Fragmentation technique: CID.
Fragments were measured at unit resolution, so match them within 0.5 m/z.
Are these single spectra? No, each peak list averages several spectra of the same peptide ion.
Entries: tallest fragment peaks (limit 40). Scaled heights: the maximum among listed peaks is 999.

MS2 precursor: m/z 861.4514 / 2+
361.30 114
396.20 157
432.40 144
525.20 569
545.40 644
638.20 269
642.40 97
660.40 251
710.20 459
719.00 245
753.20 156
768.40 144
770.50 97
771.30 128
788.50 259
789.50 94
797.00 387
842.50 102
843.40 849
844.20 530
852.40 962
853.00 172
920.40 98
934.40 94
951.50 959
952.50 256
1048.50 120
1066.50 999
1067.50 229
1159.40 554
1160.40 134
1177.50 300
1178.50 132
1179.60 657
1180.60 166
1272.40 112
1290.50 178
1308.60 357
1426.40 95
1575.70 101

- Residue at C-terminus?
  Lysine [K].

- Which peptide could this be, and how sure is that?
  EGVQEIDYKDIATLK, high, 99%

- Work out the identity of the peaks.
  {"1066.50": "y9", "852.40": "p-H2O^2", "951.50": "y8", "1179.60": "y10", "545.40": "y5", "525.20": "b5-H2O", "1159.40": "b10-H2O", "797.00": "y14^2", "1308.60": "y11", "1177.50": "b10", "638.20": "b6-H2O", "788.50": "y7", "952.50": "y8 13C", "660.40": "y6", "719.00": "y12^2", "1067.50": "y9 13C", "1290.50": "b11", "1180.60": "y10 13C", "396.20": "b4-H2O", "432.40": "y4", "768.40": "y13^2", "1160.40": "b10-H2O 13C", "1178.50": "b10 13C", "771.30": "b7", "1048.50": "y9-H2O", "361.30": "y3", "1575.70": "b14", "770.50": "y7-H2O", "642.40": "y6-H2O", "789.50": "y7 13C", "934.40": "b8"}

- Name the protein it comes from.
  Small ribosomal subunit protein bS18 (rpsR, P0A7T7), residues 16 to 30.

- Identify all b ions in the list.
  b7, b8, b10, b11 and b14.

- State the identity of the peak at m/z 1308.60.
  At m/z 1308.60: y11, corresponding to the last 11 residues (EIDYKDIATLK), charge 1+.